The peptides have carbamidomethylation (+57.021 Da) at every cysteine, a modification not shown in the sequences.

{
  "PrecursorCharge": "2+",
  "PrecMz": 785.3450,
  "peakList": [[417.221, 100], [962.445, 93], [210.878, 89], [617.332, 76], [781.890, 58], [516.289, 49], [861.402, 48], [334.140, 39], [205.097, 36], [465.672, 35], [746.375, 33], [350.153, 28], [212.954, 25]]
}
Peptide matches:
- [Gln->pyro-Glu]-QYFGETDETVNQR	0.99
Matched intensity: 67%
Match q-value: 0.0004
Protein: Triosephosphate isomerase (tpiA, B1XPX4)
Annotation: 417.221: y3, 516.289: y4, 617.332: y5, 746.375: y6, 861.402: y7, 962.445: y8, 205.097: internal FG, 334.140: internal FGE

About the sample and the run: The study's record names Synechococcus sp. and Picosynechococcus sp. PCC 7002. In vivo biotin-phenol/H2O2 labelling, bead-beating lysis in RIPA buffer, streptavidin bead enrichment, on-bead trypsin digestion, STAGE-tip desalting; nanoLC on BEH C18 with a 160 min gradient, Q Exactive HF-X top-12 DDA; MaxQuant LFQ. The sample: strain: PCC 7002; material: cells; medium: A+ medium, 37 °C, continuous light; treatment: biotin-phenol 2.5 mM 30 min then H2O2 10 mM 1 min (APEX2 labelling); extract: streptavidin enrichment of biotinylated proteins, on-bead trypsin digest. Enzyme used for proteolysis: trypsin. MS used: Q Exactive HF-X. The peak lists were processed by MaxQuant, which moves fragments of known charge to their 1+ m/z.